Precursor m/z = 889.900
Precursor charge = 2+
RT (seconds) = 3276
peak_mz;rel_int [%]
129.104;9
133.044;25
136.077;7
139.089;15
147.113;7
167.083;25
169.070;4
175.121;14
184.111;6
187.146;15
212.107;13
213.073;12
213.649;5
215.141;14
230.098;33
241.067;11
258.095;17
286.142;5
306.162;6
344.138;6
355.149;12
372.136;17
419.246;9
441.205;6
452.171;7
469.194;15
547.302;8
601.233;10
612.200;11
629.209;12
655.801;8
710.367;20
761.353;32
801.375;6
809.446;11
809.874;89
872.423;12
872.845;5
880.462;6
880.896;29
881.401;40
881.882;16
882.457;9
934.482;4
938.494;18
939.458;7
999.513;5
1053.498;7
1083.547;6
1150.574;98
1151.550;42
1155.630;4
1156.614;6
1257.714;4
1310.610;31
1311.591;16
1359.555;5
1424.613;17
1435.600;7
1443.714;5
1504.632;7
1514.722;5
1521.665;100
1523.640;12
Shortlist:
- C[Carbamidomethyl]PPNC[Carbamidomethyl]PDEVYQLMR, 0.99
Elemental formula: C74H115N21O24S3
Calculated monoisotopic mass: 1777.7586 Da
Matched intensity: 68%
Bond coverage: 13 of 13
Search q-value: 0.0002
Protein match: Tyrosine-protein kinase JAK1 (JAK1, P23458)
Protein positions: 1116-1129
Protein's organism: Homo sapiens
Neutral mass: 1777.785 Da
Peptide ends: one end was not made by the enzyme
Order not shown by the fragments: none
Fragment assignments:
133.044 a1+
136.077 Imm-Y
175.121 y1+
230.098 a2+
258.095 b2+
306.162 y2+
355.149 b3+
372.136 int(PNC[Carbamidomethyl])
419.246 y3+
441.205 int(PDEV)
452.171 b4-NH3+
469.194 b4+
547.302 y4+
612.200 b5-NH3+
629.209 b5+
655.801 y10++
710.367 y5+
761.353 y12++
801.375 y13-NH3++
809.446 y6+
809.874 y13++
880.896 p-H2O++
881.401 p-H2O++ isotope
938.494 y7+
1053.498 y8+
1150.574 y9+
1310.610 y10+
1424.613 y11+
1504.632 y12-NH3+
1521.665 y12+

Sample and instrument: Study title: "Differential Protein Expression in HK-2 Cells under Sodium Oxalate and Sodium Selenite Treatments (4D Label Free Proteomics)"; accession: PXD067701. This sample is of Homo sapiens origin. Experimental condition: strain: HK-2; material: cells. The proteins underwent trypsin digestion. Spectra were acquired by HCD fragmentation; the instrument was Q Exactive.